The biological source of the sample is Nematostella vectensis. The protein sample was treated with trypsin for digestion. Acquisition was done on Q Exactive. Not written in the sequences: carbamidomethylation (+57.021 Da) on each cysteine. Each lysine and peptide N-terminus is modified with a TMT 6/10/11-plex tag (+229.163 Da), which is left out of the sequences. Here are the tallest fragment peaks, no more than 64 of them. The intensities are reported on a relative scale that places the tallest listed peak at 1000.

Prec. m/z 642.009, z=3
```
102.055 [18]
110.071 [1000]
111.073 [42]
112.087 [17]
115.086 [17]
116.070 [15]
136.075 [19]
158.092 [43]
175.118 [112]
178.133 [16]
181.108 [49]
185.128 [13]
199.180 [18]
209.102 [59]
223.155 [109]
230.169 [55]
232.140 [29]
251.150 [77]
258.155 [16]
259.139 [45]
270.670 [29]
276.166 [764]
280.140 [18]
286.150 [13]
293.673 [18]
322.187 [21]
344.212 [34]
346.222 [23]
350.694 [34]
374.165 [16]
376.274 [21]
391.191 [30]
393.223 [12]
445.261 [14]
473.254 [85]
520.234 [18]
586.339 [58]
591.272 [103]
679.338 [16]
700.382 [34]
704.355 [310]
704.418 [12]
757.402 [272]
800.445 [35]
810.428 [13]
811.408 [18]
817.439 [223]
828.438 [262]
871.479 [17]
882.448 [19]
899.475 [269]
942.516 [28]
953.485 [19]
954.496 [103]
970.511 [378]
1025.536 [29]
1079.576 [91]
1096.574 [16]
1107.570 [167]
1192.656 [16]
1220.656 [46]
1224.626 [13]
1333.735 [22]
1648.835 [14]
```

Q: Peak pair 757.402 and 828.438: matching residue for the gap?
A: gap=71.036; residue=alanine (A); residue mass=71.037

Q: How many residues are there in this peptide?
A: It contains 16 residues.

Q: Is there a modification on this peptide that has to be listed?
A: Modifications to report: none.

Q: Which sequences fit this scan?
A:
  NELNGAAAHIIAEDTR [high]

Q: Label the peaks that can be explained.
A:
| m/z | ion |
|---|---|
| 102.055 | imm. E |
| 110.071 | imm. H |
| 111.073 | imm. H M+1 |
| 112.087 | imm. R-NH3 |
| 158.092 | y1-NH3 |
| 175.118 | y1 |
| 181.108 | internal AH-CO |
| 185.128 | internal IA |
| 209.102 | internal AH |
| 223.155 | internal HI-CO |
| 230.169 | tag ion |
| 251.150 | internal HI |
| 258.155 | y2-H2O |
| 259.139 | y2-NH3 |
| 276.166 | y2 |
| 280.140 | internal AAH |
| 322.187 | internal AHI |
| 344.212 | b1 |
| 374.165 | y3-NH3 |
| 391.191 | y3 |
| 393.223 | internal AAHI |
| 445.261 | a2 |
| 473.254 | b2 |
| 520.234 | y4 |
| 586.339 | b3 |
| 591.272 | y5 |
| 700.382 | b4 |
| 704.355 | y6 |
| 757.402 | b5 |
| 800.445 | a6 |
| 810.428 | b6-H2O |
| 811.408 | b6-NH3 |
| 817.439 | y7 |
| 828.438 | b6 |
| 871.479 | a7 |
| 882.448 | b7-NH3 |
| 899.475 | b7 |
| 942.516 | a8 |
| 953.485 | b8-NH3 |
| 954.496 | y8 |
| 970.511 | b8 |
| 1025.536 | y9 |
| 1079.576 | a9 |
| 1096.574 | y10 |
| 1107.570 | b9 |
| 1192.656 | a10 |
| 1220.656 | b10 |
| 1224.626 | y12 |
| 1333.735 | b11 |
| 1648.835 | b14 |